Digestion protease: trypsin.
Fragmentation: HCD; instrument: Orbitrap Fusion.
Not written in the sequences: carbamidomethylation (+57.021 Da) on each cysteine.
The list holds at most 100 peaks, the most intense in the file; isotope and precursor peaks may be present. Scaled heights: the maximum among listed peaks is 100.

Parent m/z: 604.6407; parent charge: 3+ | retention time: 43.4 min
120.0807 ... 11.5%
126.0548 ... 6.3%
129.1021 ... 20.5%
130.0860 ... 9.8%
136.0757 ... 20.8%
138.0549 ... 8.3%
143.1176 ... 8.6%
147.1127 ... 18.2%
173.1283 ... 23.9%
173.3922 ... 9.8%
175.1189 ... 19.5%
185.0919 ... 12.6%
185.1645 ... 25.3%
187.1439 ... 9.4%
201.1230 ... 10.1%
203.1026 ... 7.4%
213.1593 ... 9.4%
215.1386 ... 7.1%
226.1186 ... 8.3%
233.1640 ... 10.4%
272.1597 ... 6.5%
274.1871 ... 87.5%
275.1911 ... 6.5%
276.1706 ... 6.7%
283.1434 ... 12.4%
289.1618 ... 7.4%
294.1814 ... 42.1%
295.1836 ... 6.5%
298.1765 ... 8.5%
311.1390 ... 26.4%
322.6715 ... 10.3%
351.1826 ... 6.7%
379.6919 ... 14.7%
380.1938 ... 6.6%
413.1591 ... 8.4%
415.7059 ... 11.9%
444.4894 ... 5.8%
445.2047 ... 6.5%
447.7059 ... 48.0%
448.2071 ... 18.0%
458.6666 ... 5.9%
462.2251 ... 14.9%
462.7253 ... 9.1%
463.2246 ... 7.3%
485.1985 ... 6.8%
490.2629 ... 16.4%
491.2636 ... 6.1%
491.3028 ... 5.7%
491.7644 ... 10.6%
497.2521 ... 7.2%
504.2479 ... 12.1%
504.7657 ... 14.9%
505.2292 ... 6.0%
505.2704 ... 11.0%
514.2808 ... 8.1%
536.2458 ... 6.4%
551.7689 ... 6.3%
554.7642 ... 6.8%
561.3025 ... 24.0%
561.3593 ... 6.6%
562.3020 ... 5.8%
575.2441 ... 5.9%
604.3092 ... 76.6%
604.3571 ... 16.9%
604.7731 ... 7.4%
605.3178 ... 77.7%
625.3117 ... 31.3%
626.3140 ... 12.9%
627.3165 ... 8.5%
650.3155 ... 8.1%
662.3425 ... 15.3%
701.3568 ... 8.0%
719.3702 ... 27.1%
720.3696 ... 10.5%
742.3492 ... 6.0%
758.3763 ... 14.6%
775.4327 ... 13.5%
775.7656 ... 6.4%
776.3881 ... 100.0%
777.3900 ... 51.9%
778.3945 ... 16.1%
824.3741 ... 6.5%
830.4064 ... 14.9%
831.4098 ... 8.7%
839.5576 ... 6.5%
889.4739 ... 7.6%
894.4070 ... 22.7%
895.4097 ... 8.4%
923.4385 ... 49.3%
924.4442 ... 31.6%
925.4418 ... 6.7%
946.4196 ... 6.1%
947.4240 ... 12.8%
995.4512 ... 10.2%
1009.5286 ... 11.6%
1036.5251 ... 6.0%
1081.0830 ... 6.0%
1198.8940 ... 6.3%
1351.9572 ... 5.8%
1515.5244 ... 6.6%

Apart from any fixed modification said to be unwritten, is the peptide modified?
Yes, oxidation on M3.

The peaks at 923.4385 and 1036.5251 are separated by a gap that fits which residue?
It works out to 113.0866, which fits leucine or isoleucine (L/I) (residue mass 113.0841).

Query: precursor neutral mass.
It is 1810.900 Da, since (m/z − 1.00728) × 3 gives that value.

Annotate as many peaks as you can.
[(175.12, "y1"), (274.19, "y2"), (490.26, "y4"), (561.30, "y5"), (662.34, "y6"), (719.37, "y7"), (776.39, "y8"), (889.47, "y9"), (213.16, "b2"), (497.25, "b4"), (625.31, "b5"), (923.44, "b9"), (462.23, "b9^2"), (1036.53, "b10"), (322.67, "y6-18^2"), (701.36, "y7-18"), (351.18, "y7-18^2"), (758.38, "y8-18"), (379.69, "y8-18^2"), (185.16, "a2"), (413.16, "int. M(+15.99)HQ"), (275.19, "y2 isotope"), (380.19, "y8-18^2 isotope"), (462.73, "b9^2 isotope"), (463.22, "b9^2 2nd isotope"), (491.26, "y4 isotope"), (562.30, "y5 isotope"), (626.31, "b5 isotope"), (627.32, "b5 2nd isotope"), (720.37, "y7 isotope"), (777.39, "y8 isotope"), (778.39, "y8 2nd isotope"), (924.44, "b9 isotope"), (925.44, "b9 2nd isotope")]

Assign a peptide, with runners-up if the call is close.
* VLM(+15.99)HQPSGGIGGTATDVR (0.99)